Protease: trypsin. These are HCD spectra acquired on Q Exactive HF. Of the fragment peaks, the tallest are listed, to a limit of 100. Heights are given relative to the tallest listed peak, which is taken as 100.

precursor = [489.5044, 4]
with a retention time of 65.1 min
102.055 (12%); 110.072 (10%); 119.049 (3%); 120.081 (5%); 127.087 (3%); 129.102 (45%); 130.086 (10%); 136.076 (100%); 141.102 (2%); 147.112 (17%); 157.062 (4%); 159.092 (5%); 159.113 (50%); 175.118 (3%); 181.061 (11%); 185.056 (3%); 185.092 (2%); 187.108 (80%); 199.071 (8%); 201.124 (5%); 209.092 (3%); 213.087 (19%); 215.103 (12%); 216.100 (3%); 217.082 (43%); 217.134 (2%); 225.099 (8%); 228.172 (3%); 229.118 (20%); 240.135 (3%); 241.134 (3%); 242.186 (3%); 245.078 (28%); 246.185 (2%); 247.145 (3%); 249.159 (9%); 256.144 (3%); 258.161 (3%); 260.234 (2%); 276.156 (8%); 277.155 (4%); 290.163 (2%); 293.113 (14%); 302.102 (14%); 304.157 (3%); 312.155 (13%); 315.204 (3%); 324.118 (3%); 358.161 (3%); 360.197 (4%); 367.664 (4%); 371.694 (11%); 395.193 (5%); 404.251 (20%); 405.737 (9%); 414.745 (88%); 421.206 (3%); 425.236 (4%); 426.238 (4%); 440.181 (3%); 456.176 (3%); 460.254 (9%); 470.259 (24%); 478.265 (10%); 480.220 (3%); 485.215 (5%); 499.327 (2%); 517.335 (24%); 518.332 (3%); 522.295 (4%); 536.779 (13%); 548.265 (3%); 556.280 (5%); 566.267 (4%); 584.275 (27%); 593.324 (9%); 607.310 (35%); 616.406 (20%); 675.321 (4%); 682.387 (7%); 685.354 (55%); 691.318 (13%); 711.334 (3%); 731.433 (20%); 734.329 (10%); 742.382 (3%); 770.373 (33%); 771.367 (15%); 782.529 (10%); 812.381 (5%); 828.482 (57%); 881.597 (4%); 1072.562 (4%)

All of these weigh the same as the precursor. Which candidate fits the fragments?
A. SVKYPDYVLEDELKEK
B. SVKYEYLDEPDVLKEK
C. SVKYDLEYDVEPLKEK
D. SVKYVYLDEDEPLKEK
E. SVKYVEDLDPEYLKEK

B
Matching b and y ions: 7 for A, 17 for B, 7 for C, 7 for D and 7 for E.

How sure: almost certain
Labelled peaks:
- 147.112: y_1
- 276.156: y_2
- 404.251: y_3
- 517.335: y_4
- 616.406: y_5
- 731.433: y_6
- 828.482: y_7
- 414.745: y_7^2+
- 1072.562: y_9
- 536.779: y_9^2+
- 593.324: y_10^2+
- 187.108: b_2
- 315.204: b_3
- 478.265: b_4
- 607.310: b_5
- 304.157: b_5^2+
- 770.373: b_6
- 129.102: y_1-H2O
- 130.086: y_1-NH3
- 499.327: y_4-H2O
- 405.737: y_7-H2O^2+
- 470.259: y_8-H2O^2+
- 460.254: b_4-H2O
- 711.334: b_12-NH3^2+
- 159.113: a_2
- 742.382: a_6
- 185.092: internal PD-CO
- 201.124: internal LD-CO
- 213.087: internal PD
- 215.103: internal DV
- 217.082: internal DE-CO
- 228.172: internal VK
- 229.118: internal LD
- 242.186: internal LK
- 245.078: internal DE
- 249.159: internal YL-CO
- 277.155: internal YL
- 293.113: internal YE
- 312.155: internal PDV
- 358.161: internal LDE
- 421.206: internal KYE
- 456.176: internal YEY
- 584.275: internal KYEY
- 102.055: imm. E
- 136.076: imm. Y